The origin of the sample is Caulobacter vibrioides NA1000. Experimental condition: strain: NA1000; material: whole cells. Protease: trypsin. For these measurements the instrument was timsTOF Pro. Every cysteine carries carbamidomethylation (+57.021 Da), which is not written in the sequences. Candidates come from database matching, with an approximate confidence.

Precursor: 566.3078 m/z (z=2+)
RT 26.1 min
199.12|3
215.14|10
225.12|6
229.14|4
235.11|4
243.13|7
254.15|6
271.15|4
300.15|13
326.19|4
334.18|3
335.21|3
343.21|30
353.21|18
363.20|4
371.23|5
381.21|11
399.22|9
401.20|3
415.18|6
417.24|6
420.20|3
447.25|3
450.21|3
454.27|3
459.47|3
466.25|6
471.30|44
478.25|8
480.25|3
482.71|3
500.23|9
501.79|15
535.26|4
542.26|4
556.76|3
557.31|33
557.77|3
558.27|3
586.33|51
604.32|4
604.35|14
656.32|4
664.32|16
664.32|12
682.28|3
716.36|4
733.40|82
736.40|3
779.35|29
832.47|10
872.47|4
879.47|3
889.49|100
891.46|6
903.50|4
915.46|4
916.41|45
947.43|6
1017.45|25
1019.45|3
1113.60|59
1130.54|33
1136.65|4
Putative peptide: ELGVFDKPAR
Confidence: near certain
Modifications: none; Formula: C51H82N14O15; Calculated mass: 1130.6084 Da; Error: -6.5 ppm; Share of listed intensity explained: 51%; Backbone bonds with an ion: 7 of 9; Species: Caulobacter vibrioides; Order not shown by the fragments: P8-R10
Peak identities:
199.12|3 [unassigned]
215.14|10 [a2]
225.12|6 [b2-H2O]
229.14|4 [unassigned]
235.11|4 [unassigned]
243.13|7 [b2]
254.15|6 [unassigned]
271.15|4 [unassigned]
300.15|13 [b3]
326.19|4 [unassigned]
334.18|3 [unassigned]
335.21|3 [unassigned]
343.21|30 [y3]
353.21|18 [unassigned]
363.20|4 [unassigned]
371.23|5 [unassigned]
381.21|11 [b4-H2O]
399.22|9 [b4]
401.20|3 [unassigned]
415.18|6 [unassigned]
417.24|6 [unassigned]
420.20|3 [unassigned]
447.25|3 [unassigned]
450.21|3 [unassigned]
454.27|3 [y4-NH3]
459.47|3 [unassigned]
466.25|6 [unassigned]
471.30|44 [y4]
478.25|8 [unassigned]
480.25|3 [unassigned]
482.71|3 [unassigned]
500.23|9 [unassigned]
501.79|15 [y9(2+)]
535.26|4 [unassigned]
542.26|4 [unassigned]
556.76|3 [unassigned]
557.31|33 [p-H2O(2+)]
557.77|3 [unassigned]
558.27|3 [unassigned]
586.33|51 [y5]
604.32|4 [unassigned]
604.35|14 [unassigned]
656.32|4 [unassigned]
664.32|16 [unassigned]
664.32|12 [unassigned]
682.28|3 [unassigned]
716.36|4 [y6-NH3]
733.40|82 [y6]
736.40|3 [unassigned]
779.35|29 [unassigned]
832.47|10 [y7]
872.47|4 [y8-NH3]
879.47|3 [unassigned]
889.49|100 [y8]
891.46|6 [unassigned]
903.50|4 [unassigned]
915.46|4 [unassigned]
916.41|45 [unassigned]
947.43|6 [unassigned]
1017.45|25 [unassigned]
1019.45|3 [unassigned]
1113.60|59 [unassigned]
1130.54|33 [unassigned]
1136.65|4 [unassigned]